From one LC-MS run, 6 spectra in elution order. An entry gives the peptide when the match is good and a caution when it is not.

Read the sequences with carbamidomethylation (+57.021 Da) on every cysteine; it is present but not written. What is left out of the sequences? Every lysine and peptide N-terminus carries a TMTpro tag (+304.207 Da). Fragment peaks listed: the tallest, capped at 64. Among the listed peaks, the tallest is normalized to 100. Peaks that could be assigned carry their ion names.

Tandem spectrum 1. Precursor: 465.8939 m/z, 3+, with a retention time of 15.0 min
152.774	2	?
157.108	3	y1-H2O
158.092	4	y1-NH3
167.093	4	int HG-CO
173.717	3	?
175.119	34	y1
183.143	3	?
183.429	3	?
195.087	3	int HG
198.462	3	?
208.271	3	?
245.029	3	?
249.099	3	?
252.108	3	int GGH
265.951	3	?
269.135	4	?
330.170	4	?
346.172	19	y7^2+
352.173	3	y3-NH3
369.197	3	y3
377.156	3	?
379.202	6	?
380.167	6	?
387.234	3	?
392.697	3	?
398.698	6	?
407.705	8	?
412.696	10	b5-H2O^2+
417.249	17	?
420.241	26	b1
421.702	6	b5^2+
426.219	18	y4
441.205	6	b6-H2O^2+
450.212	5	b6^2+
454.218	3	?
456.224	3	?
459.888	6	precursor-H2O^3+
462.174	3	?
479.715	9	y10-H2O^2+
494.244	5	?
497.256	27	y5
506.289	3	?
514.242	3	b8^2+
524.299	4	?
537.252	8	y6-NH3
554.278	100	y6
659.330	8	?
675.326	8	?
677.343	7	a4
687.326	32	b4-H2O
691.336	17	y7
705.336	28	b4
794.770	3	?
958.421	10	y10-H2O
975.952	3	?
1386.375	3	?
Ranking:
1. DS(-h2o)SEHGAGGHR (0.55)
2. DSS(-h2o)EHGAGGHR (0.35)
Too few site-determining ions to place the modification firmly.
Taxon: Homo sapiens

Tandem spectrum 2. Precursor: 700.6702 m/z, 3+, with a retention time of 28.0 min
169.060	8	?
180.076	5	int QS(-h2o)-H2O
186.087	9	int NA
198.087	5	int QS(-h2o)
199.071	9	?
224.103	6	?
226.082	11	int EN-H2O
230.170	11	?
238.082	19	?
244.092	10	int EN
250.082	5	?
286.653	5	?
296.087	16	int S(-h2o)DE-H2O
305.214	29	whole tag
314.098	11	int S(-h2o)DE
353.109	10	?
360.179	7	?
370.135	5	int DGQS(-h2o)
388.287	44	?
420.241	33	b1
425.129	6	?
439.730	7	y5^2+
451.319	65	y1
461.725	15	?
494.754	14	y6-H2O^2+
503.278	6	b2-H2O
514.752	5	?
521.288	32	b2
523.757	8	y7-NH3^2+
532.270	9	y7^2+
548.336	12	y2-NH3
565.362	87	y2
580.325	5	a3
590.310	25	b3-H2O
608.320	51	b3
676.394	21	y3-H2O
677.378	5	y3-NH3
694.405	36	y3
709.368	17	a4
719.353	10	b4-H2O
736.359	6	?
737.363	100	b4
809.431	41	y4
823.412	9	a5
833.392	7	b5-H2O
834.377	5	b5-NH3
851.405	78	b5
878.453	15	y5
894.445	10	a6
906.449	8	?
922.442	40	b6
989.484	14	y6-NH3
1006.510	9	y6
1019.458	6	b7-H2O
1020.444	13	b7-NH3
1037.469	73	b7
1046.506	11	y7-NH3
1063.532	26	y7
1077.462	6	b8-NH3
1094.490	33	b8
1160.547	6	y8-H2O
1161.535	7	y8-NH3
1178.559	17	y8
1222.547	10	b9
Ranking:
1. DTSENADGQS(-h2o)DENK (0.90)
Precursor error: -0.6 ppm
Explained intensity: 87%
Taxon: Homo sapiens

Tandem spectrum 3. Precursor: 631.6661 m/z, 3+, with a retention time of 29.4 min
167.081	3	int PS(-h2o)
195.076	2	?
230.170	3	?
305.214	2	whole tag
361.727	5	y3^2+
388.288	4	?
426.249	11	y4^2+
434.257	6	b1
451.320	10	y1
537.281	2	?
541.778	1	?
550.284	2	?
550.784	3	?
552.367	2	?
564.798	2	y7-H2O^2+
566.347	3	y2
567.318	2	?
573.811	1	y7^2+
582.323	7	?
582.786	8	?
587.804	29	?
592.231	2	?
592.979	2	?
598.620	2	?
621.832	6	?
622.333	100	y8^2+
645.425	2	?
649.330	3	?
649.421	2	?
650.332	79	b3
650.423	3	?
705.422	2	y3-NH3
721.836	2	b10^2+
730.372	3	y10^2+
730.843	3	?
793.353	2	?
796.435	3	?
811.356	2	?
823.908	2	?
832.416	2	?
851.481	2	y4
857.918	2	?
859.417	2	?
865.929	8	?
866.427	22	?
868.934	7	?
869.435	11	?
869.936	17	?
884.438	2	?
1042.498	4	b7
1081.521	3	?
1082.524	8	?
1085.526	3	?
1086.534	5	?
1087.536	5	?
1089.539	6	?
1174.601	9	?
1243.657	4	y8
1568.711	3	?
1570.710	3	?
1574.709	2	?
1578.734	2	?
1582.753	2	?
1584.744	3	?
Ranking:
1. ETDPS(-h2o)PEERDK (0.85)
2. none of these (0.15)
Precursor error: -0.4 ppm
Explained intensity: 52%
Taxon: Homo sapiens

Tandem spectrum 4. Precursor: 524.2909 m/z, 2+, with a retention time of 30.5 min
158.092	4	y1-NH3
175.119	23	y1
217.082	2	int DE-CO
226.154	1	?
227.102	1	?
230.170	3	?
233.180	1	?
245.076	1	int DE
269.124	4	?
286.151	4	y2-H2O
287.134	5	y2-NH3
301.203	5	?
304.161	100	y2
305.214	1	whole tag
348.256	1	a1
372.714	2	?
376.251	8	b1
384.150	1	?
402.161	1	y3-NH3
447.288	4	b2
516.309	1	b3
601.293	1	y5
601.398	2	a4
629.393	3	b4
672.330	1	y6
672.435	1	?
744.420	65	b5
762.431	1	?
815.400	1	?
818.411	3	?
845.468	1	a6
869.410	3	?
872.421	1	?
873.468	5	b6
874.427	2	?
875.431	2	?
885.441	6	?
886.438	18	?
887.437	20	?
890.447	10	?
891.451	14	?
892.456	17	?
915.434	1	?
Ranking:
1. AAS(-h2o)LDER (0.85)
2. none of these (0.15)
Precursor error: -0.8 ppm
Explained intensity: 66%
Taxon: Homo sapiens

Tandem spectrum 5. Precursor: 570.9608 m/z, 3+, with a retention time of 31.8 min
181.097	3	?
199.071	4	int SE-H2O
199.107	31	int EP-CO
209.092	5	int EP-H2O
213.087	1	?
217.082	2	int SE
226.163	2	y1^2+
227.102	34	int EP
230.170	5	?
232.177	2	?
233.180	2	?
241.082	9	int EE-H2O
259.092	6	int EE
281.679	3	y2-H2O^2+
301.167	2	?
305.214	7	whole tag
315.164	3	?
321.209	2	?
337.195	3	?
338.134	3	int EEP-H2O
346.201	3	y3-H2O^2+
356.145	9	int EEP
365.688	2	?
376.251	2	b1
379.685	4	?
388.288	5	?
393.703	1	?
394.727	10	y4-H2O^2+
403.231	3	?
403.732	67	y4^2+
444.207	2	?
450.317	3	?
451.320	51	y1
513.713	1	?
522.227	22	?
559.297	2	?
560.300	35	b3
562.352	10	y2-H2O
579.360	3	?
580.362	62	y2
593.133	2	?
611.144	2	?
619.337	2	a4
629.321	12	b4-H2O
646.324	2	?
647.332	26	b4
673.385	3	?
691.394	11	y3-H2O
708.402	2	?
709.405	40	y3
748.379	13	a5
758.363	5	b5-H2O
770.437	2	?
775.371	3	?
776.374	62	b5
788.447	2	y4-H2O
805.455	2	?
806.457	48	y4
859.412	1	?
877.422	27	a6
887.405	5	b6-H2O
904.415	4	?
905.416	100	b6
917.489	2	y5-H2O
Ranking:
1. AS(-h2o)DSEEPEEK (0.80)
2. ASD(-h2o)SEEPEEK (0.05)
3. none of these (0.15)
Too few site-determining ions to place the modification firmly.
Taxon: Homo sapiens

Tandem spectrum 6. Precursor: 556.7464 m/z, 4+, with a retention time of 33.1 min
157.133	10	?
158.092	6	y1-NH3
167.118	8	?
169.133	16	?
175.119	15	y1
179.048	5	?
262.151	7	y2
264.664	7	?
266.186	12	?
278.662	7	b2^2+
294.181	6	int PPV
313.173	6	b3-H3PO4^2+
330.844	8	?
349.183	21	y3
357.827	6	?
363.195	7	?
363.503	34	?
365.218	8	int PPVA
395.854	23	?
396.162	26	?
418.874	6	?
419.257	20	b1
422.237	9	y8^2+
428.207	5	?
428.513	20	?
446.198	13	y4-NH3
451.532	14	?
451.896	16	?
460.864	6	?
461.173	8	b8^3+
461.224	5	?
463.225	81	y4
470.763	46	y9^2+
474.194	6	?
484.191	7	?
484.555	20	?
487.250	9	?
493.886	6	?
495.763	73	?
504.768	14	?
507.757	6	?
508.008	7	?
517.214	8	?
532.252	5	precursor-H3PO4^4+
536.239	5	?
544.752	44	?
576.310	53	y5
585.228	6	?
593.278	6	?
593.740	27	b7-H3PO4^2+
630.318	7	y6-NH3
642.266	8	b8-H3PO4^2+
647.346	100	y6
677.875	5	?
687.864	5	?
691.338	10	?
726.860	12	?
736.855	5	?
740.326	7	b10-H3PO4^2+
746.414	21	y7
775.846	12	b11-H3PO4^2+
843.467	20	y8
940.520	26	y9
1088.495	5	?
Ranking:
1. NHS(ph)GS(ph)RT(ph)PPVALNSSR (0.98)
Precursor error: +0.2 ppm
Explained intensity: 52%
Taxon: Homo sapiens

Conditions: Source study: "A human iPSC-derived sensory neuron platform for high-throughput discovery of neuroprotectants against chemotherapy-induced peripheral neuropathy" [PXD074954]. The sample derives from Homo sapiens. Protein cleavage by trypsin. The spectra come from Orbitrap Ascend, and fragmentation was by HCD.